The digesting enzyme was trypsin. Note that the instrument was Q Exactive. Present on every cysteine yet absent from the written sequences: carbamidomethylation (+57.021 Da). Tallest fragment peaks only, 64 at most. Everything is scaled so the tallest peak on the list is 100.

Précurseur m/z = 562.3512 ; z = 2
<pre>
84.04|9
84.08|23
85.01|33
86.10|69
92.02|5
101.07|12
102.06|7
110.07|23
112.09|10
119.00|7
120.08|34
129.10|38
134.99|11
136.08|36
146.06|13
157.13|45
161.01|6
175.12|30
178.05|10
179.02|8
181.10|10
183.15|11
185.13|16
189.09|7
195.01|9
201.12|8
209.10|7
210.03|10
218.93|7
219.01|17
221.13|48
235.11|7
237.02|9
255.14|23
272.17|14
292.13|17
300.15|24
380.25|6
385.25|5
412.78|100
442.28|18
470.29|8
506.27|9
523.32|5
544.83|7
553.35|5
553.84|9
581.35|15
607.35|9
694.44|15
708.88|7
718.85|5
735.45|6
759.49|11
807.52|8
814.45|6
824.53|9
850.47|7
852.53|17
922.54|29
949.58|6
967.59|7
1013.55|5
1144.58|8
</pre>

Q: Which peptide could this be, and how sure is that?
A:
- ALDLLRGLPR 99%

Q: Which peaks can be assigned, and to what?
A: 86.10 imm. L/I, 112.09 imm. R-NH3, 157.13 a(2)+, 175.12 y(1)+, 185.13 b(2)+, 255.14 y(2)-NH3+, 272.17 y(2)+, 300.15 b(3)+, 385.25 y(3)+, 412.78 y(7)++, 442.28 y(4)+, 470.29 y(8)++, 553.35 p-H2O++, 553.84 p-NH3++, 581.35 y(5)-NH3+, 694.44 y(6)-NH3+, 807.52 y(7)-NH3+, 824.53 y(7)+, 852.53 b(8)+, 922.54 y(8)-NH3+, 949.58 b(9)+

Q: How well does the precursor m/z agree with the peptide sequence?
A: The theoretical m/z is 562.3509, which gives an error of +0.5 ppm.

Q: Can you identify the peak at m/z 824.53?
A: The peak at m/z 824.53 belongs to y(7)+, i.e. the last 7 residues (LLRGLPR), charge 1+.

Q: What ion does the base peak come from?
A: The m/z 412.78 peak is y(7)++, meaning the last 7 residues (LLRGLPR), charge 2+.